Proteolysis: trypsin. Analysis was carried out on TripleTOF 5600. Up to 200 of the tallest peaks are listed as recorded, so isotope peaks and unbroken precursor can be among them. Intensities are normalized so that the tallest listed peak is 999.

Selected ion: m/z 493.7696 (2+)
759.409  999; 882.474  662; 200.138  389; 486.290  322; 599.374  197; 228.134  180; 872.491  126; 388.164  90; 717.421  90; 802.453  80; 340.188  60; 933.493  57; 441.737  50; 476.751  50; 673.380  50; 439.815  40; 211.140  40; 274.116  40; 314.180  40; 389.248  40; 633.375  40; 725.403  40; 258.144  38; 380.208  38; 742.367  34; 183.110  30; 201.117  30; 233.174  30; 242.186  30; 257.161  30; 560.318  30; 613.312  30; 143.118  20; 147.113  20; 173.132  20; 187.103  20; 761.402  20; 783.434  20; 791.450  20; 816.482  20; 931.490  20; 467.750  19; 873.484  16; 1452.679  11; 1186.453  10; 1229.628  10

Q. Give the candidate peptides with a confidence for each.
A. NLC(cam)LPIEK
Confidence in the match: 99%

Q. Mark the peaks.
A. 759.409 -> y6; 200.138 -> a2; 486.290 -> y4; 599.374 -> y5; 228.134 -> b2; 872.491 -> y7; 388.164 -> b3; 340.188 -> PIE internal; 258.144 -> y2-H2O; 380.208 -> y6^2; 147.113 -> y1